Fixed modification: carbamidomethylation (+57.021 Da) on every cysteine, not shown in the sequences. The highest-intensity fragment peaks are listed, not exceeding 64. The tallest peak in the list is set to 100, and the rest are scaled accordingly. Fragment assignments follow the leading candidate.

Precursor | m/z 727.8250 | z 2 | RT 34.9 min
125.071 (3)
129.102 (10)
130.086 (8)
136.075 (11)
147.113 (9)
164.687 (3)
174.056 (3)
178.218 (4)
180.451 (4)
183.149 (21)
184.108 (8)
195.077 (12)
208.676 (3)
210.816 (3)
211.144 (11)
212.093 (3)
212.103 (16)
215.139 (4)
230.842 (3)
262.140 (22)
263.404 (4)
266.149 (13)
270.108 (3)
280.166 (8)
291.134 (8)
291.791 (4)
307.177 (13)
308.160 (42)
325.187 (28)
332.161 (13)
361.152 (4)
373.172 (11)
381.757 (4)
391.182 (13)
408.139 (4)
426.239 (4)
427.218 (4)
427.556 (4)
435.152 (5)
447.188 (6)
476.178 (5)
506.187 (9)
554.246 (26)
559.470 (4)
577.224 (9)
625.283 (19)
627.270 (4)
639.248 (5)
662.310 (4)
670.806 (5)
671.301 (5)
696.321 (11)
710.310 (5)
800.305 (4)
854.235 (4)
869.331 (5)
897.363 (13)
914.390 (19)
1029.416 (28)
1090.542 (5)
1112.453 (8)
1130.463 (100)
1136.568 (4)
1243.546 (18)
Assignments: 147.11 (y1 +K), 262.14 (y2 +D), 391.18 (y3 +E), 554.25 (y4 +Y), 625.28 (y5 +A), 696.32 (y6 +A), 914.39 (y7 +W[Dioxidation]), 1029.42 (y8 +D), 1130.46 (y9 +T), 1243.55 (y10 +I), 670.81 (y11^2 +P), 212.10 (b2 +NP), 325.19 (b3 +I), 426.24 (b4 +T), 129.10 (y1-H2O), 130.09 (y1-NH3), 373.17 (y3-H2O), 897.36 (y7-NH3), 1112.45 (y9-H2O), 195.08 (b2-NH3), 307.18 (b3-H2O), 308.16 (b3-NH3), 184.11 (a2), 183.15 (internal-PI-CO), 211.14 (internal-PI), 215.14 (internal-IT), 361.15 (internal-W[Dioxidation]AA), 408.14 (internal-YED), 427.22 (internal-PITD), 435.15 (internal-TDW[Dioxidation]), 476.18 (internal-DW[Dioxidation]AA), 506.19 (internal-TDW[Dioxidation]A), 136.08 (immonium Y)
Possible peptides:
* NPITDW[Dioxidation]AAYEDK (highly likely, 90%)
Bond coverage: 11 of 11
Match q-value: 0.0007

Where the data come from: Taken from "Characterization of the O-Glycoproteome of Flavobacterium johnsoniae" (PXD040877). Organism: Flavobacterium johnsoniae UW101. Sample details: strain: UW101; extract: SDS-PAGE gel bands, trypsin digest. Protein digestion was performed with trypsin. MS instrument: Orbitrap Fusion Lumos.